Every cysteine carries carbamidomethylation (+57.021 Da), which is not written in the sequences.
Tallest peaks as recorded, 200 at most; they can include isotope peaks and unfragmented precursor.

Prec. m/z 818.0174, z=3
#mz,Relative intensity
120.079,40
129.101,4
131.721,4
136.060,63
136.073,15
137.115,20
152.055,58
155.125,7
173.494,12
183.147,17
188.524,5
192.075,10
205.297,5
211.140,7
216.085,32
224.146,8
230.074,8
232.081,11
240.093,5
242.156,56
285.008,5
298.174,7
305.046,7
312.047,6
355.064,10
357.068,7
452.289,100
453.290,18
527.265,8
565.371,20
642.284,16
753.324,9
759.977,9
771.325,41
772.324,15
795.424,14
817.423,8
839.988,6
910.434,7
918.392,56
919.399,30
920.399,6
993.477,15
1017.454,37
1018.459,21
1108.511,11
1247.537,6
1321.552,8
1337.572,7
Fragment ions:
m/z 155.125: y1 +K[Label:13C(6)15N(2)]
m/z 242.156: y2 +S
m/z 452.289: y4 +PI
m/z 565.371: y5 +L
m/z 795.424: y7 +DD
m/z 910.434: y8 +D
m/z 527.265: b5
m/z 642.284: b6 +D
m/z 771.325: b7 +E
m/z 918.392: b8 +F
m/z 1017.454: b9 +V
m/z 137.115: y1-H2O
m/z 224.146: y2-H2O
m/z 993.477: y9-H3PO4
m/z 1108.511: y10-H3PO4
m/z 1337.572: y12-H3PO4
m/z 753.324: b7-H2O
m/z 183.147: int(LP-CO)
m/z 211.140: int(LP)
m/z 230.074: int(ND)
m/z 298.174: int(PIS)
m/z 120.079: immonium F
m/z 453.290: y4 isotope
m/z 772.324: b7 isotope
m/z 919.399: b8 isotope
m/z 920.399: b8 2nd isotope
m/z 1018.459: b9 isotope
Proposed peptide: K[Label:13C(6)15N(2)]GGEFDEFVNDDT[Phospho]DDDLPISK[Label:13C(6)15N(2)], 0.99
Mods: a heavy SILAC label on K1, phosphorylation on T13 and a heavy SILAC label on K21 | Chemical formula: C89[13C]12H151N20[15N]4O44P | Calculated mass: 2451.0338 Da | Bond coverage: 11 of 20 | Measured neutral mass: 2451.030 Da | Order taken from the database: K1-F5, N10-T13, P18-I19

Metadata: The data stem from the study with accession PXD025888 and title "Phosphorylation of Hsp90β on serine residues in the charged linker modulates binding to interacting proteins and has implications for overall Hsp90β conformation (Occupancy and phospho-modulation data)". The sample comes from Homo sapiens. Mass spectrometer: Orbitrap Fusion.